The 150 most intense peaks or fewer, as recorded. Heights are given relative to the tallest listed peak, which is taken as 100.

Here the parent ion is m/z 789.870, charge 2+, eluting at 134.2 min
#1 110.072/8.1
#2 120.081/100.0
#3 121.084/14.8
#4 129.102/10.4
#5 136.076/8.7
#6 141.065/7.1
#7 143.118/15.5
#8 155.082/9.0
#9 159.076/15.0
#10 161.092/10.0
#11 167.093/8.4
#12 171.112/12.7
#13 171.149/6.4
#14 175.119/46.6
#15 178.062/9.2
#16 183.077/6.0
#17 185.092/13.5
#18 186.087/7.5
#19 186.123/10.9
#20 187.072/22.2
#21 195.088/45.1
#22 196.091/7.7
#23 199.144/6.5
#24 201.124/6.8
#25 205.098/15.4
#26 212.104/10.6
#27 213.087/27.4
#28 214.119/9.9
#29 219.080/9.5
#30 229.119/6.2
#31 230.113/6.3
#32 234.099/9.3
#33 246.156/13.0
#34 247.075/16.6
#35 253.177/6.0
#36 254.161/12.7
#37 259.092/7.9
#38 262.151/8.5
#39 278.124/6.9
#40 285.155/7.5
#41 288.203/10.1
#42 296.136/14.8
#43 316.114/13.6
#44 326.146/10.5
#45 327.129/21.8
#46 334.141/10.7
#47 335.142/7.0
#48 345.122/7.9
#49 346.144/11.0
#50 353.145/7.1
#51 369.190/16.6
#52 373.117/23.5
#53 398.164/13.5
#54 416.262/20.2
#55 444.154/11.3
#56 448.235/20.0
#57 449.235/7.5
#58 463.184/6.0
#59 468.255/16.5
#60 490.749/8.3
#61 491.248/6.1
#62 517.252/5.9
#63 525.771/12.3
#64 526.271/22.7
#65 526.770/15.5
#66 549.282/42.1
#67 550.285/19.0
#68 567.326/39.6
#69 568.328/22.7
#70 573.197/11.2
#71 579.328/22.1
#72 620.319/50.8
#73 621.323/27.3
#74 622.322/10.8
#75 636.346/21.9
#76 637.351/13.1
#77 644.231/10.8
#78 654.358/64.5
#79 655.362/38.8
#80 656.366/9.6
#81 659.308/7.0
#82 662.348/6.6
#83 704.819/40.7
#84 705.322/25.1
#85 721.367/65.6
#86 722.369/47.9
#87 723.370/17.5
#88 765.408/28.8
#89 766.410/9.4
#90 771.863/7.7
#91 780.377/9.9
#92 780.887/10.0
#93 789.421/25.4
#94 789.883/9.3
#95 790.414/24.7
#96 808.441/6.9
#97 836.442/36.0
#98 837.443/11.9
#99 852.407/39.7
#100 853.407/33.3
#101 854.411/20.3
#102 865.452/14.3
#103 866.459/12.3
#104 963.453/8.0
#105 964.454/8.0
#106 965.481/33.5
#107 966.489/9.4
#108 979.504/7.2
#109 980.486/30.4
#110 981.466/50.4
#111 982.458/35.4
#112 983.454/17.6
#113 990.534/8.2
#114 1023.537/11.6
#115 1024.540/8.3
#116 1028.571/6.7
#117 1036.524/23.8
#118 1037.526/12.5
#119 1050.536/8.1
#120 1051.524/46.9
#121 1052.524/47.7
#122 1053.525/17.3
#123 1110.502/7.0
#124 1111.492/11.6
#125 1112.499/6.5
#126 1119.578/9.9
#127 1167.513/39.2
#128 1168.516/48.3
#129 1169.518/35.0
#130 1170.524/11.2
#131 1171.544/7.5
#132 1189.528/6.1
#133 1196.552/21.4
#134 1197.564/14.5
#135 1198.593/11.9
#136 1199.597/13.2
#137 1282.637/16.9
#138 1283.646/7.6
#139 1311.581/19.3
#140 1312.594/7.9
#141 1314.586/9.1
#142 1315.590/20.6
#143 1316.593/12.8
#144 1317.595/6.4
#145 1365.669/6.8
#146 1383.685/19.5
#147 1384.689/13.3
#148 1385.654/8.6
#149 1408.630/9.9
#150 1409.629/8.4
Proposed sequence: VAPDC(+57.02)AEAWYGIAR, 0.99
PTMs: carbamidomethylation on C5 | Molecular formula: C70H103N19O21S | Calculated mass: 1577.7297 Da | Matched intensity: 19% | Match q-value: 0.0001 | Order not fixed by the main ion series: V1-A2, G11-I12
Identified fragments:
ion	m/z
immonium Y	136.076
a2	143.118
b2	171.112
y1	175.119
y2	246.156
y4	416.262
y5	579.328
y12^2+	704.819
y12^2+ isotope	705.322
y6	765.408
y6 isotope	766.410
y7	836.442
y7 isotope	837.443
y8	965.481
y8 isotope	966.489
y9	1036.524
y9 isotope	1037.526
y10	1196.552
y10 isotope	1197.564
y11	1311.581
y11 isotope	1312.594
b12-H2O	1315.590
b12-H2O isotope	1316.593
b12-H2O 2nd isotope	1317.595
y12	1408.630
y12 isotope	1409.629
Looks chimeric with: RPDVVSPGGNAFGEEMTATC(+57.02)LR (3+, m/z 788.71): b2 254.161, y2 288.203, b3 369.190, y3 448.235, b4 468.255, y4 549.282, b5 567.326, y5 620.319, b6 654.358, y6 721.367, y7 852.407, b9 865.452, b11 1050.536, y10 1167.513, y11 1314.586

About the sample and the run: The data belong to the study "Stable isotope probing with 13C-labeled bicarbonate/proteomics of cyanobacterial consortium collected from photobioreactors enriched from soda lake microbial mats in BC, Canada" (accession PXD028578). Recorded for this sample: organism: cyanobacterial consortium (Candidatus Phormidium alkaliphilum with heterotrophic bacteria); material: cell pellet; treatment: 13C-bicarbonate (2% 13C); setting: stirred photobioreactor, 16:8 h light:dark. Enzyme used for proteolysis: trypsin. Which instrument and fragmentation? Q Exactive and HCD.